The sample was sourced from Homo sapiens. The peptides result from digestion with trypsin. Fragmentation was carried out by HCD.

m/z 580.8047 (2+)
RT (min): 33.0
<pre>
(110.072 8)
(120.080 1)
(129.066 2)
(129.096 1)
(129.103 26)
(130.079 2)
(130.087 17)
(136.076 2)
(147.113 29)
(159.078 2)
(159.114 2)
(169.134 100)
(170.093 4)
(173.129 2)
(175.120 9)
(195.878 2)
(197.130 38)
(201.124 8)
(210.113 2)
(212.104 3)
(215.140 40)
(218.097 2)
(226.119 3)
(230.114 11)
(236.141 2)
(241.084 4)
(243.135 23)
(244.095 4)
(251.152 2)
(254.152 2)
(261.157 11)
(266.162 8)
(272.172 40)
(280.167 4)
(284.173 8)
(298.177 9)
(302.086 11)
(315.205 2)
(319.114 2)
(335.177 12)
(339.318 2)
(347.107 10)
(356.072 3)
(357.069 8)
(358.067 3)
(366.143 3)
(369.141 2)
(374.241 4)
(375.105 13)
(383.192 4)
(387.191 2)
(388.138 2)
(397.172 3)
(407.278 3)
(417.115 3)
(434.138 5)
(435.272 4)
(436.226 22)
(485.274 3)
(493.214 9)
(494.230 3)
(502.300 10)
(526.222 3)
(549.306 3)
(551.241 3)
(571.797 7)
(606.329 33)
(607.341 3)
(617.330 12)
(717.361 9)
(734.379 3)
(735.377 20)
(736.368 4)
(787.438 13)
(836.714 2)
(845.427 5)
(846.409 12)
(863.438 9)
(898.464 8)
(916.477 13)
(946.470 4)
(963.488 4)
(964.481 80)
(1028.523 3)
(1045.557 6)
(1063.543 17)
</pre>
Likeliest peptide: PVTQQ[Deamidated]GLTGMK
Certainty: 98%
Mods: deamidation on Q5 | Chemical formula: C49H85N13O17S | Explained intensity: 61% | Bond coverage: 9 of 10 | Source protein: Intraflagellar transport protein 74 homolog (IFT74, Q96LB3) | Protein's organism: Homo sapiens
What each peak is: y1+ at 147.11, y3+ at 335.18, y4+ at 436.23, y5+ at 549.31, y6+ at 606.33, y7+ at 735.38, y8+ at 863.44, y9+ at 964.48, y10+ at 1063.54, b2+ at 197.13, b3+ at 298.18, y1-H2O+ at 129.10, y1-NH3+ at 130.09, y7-H2O+ at 717.36, y8-H2O+ at 845.43, y8-NH3+ at 846.41, y9-H2O+ at 946.47, b3-H2O+ at 280.17, a2+ at 169.13, parent-H2O++ at 571.80, int. TG at 159.08, int. VT-CO at 173.13, int. VT at 201.12, int. TQ-H2O at 212.10, int. LT at 215.14, int. TQ at 230.11